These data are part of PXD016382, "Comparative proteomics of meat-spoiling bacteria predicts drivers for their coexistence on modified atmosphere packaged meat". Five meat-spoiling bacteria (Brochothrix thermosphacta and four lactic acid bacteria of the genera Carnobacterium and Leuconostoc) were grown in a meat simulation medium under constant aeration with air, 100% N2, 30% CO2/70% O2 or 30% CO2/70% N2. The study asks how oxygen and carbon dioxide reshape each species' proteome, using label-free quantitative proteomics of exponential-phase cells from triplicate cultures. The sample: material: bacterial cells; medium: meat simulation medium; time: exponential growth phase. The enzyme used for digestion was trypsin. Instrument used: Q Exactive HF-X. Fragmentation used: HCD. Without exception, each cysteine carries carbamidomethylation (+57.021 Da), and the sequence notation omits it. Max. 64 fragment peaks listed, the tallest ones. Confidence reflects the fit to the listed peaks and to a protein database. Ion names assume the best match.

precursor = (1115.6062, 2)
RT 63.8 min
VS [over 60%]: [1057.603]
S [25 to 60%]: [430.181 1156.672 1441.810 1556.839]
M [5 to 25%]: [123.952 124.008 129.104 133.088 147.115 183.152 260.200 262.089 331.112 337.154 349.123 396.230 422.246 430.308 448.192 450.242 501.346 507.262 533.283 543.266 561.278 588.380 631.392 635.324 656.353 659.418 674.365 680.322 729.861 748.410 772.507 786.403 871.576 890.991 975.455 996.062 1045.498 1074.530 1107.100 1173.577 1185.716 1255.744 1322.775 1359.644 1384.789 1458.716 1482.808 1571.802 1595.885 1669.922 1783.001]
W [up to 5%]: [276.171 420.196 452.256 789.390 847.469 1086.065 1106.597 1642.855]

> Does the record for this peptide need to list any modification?
Yes, the peptide is modified: cyclisation to pyroglutamate on the N-terminus.

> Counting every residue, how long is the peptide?
The peptide is 21 residues long.

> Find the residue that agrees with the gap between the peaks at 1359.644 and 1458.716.
Between the peaks lies a gap of 99.072, matching valine (V), for which the residue mass is 99.068.

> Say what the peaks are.
y1 +K 147.115, y2 +L 260.200, y4 +GI 430.308, y5 +A 501.346, y6 +S 588.380, y7 +A 659.418, y8 +L 772.507, y9 +V 871.576, y12 +AGW 1185.716, y13 +H 1322.775, y14 +C 1482.808, y15 +I 1595.885, y17^2+ +GQ 890.991, y19^2+ +PI 996.062, b3 +[Gln->pyro-Glu]-QQP 337.154, b4 +I 450.242, b5 +G 507.262, b6 +Q 635.324, b7 +I 748.410, b9 +CH 1045.498, b12 +AGW 1359.644, b12^2+ 680.322, b13 +V 1458.716, b13^2+ 729.861, b14 +L 1571.802, b14^2+ 786.403, y1-H2O 129.104, a4 422.246, precursor-H2O^2+ 1106.597, precursor-NH3^2+ 1107.100, internal QPIG 396.230

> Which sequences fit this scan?
[Gln->pyro-Glu]-QQPIGQICHAGWVLASAGILK (confidence 0.99)
Likely co-fragmented peptide: CTSVLLDGEVVPLTDELLTR (2+), giving b2 262.089, y2 276.171, b3 349.123, b4 448.192, b5 561.278, b6 674.365, b7 789.390, y7 847.469, b9 975.455, y9 1057.603, b10 1074.530, y10 1156.672, y11 1255.744, y12 1384.789, y13 1441.810, y14 1556.839, y15 1669.922, y16 1783.001